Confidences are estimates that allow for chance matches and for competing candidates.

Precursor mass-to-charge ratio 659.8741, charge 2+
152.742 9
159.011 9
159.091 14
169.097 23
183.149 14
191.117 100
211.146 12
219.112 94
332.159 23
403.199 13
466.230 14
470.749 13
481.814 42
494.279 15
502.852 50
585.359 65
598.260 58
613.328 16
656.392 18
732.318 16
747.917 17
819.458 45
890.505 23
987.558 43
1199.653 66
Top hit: AFLPAYAPIVEK - firm
Modifications: none | Chemical formula: C65H99N13O16 | Explained intensity: 59% | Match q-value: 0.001 | Measured neutral mass: 1317.734 Da | Residues whose order the peaks leave open: A1-F2, P8-K12
Identified fragments: 585.359 (y5), 656.392 (y6), 819.458 (y7), 890.505 (y8), 987.558 (y9), 494.279 (y9^2), 219.112 (b2), 191.117 (a2), 169.097 (PA internal), 332.159 (PAY internal), 403.199 (PAYA internal), 613.328 (PAYAPI internal)

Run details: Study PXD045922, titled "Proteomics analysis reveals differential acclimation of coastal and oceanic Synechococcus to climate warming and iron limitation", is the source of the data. The sample: organism: Synechococcus sp; material: cells; medium: Aquil synthetic seawater. The peptides come from proteins digested with trypsin. Instrument: Q Exactive.